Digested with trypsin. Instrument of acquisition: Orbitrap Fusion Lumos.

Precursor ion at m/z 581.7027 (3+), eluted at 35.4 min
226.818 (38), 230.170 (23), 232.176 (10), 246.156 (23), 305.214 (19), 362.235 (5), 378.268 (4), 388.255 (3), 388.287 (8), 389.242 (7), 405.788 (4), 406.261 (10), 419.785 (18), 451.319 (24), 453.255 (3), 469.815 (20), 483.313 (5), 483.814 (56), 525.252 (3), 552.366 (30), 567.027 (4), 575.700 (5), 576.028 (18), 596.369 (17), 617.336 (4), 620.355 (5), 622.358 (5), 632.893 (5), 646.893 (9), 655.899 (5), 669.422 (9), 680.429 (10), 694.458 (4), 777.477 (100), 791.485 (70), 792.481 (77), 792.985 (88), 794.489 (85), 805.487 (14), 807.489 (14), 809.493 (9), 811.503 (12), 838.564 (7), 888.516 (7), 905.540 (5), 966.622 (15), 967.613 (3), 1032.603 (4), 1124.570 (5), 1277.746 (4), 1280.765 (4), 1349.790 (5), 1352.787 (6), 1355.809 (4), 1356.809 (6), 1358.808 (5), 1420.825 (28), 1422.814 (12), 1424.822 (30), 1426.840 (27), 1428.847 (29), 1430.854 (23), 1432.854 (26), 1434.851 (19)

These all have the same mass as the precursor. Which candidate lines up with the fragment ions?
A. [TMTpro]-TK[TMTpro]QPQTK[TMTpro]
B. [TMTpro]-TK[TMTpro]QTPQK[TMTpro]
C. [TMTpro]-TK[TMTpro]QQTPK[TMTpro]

The peptide is [TMTpro]-TK[TMTpro]QPQTK[TMTpro] (A). How many b and y ions does each candidate match? 14 for A, 11 for B and 11 for C.

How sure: 99%
Fragment assignments:
y1 451.319
y2 552.366
y3 680.429
y4 777.477
y4++ 389.242
y5 905.540
y6++ 669.422
b1 406.261
b2 838.564
b2++ 419.785
b3 966.622
b3++ 483.814
b5++ 596.369
b6++ 646.893
y5-NH3 888.516
a1 378.268
precursor-H2O+++ 575.700
precursor-NH3+++ 576.028
cleaved tag 305.214